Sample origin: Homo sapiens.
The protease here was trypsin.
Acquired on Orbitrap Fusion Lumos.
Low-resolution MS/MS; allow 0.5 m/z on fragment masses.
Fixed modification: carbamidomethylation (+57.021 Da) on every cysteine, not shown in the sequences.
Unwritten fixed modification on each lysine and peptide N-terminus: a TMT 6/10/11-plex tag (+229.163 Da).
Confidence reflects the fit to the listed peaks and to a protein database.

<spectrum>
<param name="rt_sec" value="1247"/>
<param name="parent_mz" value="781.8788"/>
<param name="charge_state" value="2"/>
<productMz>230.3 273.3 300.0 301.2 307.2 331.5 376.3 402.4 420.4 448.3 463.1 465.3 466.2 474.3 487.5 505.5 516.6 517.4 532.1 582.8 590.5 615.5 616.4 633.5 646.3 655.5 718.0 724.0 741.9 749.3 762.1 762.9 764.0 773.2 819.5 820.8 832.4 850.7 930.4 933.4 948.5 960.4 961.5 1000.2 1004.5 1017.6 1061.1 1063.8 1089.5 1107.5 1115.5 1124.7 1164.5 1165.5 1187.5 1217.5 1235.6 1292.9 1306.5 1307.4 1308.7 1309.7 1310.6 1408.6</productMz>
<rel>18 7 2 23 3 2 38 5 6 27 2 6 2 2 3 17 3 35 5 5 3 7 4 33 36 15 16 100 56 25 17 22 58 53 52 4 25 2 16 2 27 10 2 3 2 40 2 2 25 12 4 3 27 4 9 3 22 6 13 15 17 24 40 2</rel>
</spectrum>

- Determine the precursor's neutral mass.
  (m/z − 1.00728) × 2 = 1561.743 Da.

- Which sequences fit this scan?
  * AFS(ph)EGEQEK (0.99)

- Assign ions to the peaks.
  773.2 [parent-H2O 2+], 819.5 [y5], 1017.6 [y7-H3PO4], 376.3 [y1], 646.3 [b4-H3PO4], 517.4 [b3-H3PO4], 633.5 [y3], 1164.5 [y8-H3PO4], 448.3 [b2], 948.5 [y6], 832.4 [b6-H3PO4], 1089.5 [b8-H3PO4], 301.2 [b1], 505.5 [y2], 930.4 [b6], 960.4 [b7-H3PO4], 1187.5 [b8], 273.3 [a1], 420.4 [a2], 582.8 [y8-H3PO4 2+], 1165.5 [y8-H3PO4 iso1], 1115.5 [y7], 961.5 [b7-H3PO4 iso1]

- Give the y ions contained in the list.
  y1, y2, y3, y5, y6 and y7.